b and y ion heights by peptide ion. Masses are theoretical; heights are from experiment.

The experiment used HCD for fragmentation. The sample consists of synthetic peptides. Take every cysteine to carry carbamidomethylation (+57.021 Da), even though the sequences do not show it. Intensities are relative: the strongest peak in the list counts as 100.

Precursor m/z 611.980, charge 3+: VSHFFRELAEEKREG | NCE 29
187.108 11 b2
324.167 12 b3
409.704 4 y7++
471.235 5 b4
489.278 14 y4
508.769 5 b8++
544.288 12 b9++
608.809 9 b10++
608.818 9 y10++
618.321 12 y5
682.352 29 y11++
747.363 20 y6
755.886 100 y12++
818.400 10 y7
824.416 35 y13++
867.932 26 y14++

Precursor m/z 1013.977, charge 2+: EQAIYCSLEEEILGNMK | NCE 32
147.113 7 y1
258.108 43 b2
278.153 6 y2
329.146 100 b3
442.230 11 b4
449.218 55 y4
562.302 40 y5
675.386 11 y6
804.428 12 y7
933.471 23 y8
1062.514 27 y9
1175.598 10 y10
1262.630 38 y11
1422.660 47 y12
1585.724 35 y13

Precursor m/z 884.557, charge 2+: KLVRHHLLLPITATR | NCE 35
175.119 4 y1
242.186 1 b2
276.167 1 y2
341.255 1 b3
347.204 1 y3
386.240 1 y7++
442.782 1 y8++
442.783 1 b7++
448.251 1 y4
497.356 3 b4
499.324 2 y9++
499.325 2 b8++
555.867 2 b9++
567.853 1 y10++
604.393 1 b10++
634.415 1 b5
636.383 1 y11++
658.388 3 y6
660.935 1 b11++
711.459 1 b12++
714.433 1 y12++
746.977 1 b13++
763.968 1 y13++
771.472 2 y7
771.474 2 b6
884.556 100 y8
884.558 100 b7
997.640 4 y9
997.642 4 b8
1110.726 3 b9
1134.699 4 y10
1271.758 5 y11
1320.863 1 b11

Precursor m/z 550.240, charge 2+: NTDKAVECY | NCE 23
182.081 69 y1
216.098 39 b2
342.112 100 y2
379.688 10 b7++
459.220 7 b4
459.703 32 b8++
471.154 28 y3
493.218 4 y8++
530.257 13 b5
570.223 3 y4
629.325 49 b6
641.260 6 y5
758.368 87 b7
769.355 11 y6
884.382 55 y7
918.399 60 b8
985.430 6 y8